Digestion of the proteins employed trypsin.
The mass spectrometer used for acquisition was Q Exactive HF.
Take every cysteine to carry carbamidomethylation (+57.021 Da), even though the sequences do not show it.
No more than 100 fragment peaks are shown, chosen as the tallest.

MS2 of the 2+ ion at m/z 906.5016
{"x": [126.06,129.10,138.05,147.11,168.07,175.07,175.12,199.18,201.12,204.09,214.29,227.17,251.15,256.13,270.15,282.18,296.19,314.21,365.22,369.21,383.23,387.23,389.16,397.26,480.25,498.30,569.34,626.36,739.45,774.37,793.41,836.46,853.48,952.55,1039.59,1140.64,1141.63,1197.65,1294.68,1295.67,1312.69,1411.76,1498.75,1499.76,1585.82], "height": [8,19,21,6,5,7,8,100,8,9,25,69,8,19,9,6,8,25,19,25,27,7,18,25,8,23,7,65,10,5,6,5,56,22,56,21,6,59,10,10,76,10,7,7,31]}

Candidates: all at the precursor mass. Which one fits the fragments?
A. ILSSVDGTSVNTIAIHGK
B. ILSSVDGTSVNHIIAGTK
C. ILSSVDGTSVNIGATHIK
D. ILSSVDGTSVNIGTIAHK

Candidate C: ILSSVDGTSVNIGATHIK. Matched fragment ions of the b and y series: 13 for A, 13 for B, 17 for C and 15 for D.

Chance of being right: 99%
Peak assignments: 199.18 = a2 | 1312.69 = y13 | 227.17 = b2 | 626.36 = y6 | 1197.65 = y12 | 853.48 = y8 | 1039.59 = y10 | 1585.82 = y16 | 383.23 = b4-H2O | 397.26 = y3 | 314.21 = b3 | 498.30 = y4 | 952.55 = y9 | 1140.64 = y11 | 129.10 = y1-H2O | 389.16 = int SSVD | 1411.76 = y14 | 739.45 = y7 | 1295.67 = y13-NH3 | 1294.68 = y13-H2O | 201.12 = int LS | 296.19 = b3-H2O | 251.15 = int HI | 175.07 = int SS | 569.34 = y5 | 387.23 = int LSSV | 147.11 = y1 | 793.41 = y16^2 | 836.46 = y8-NH3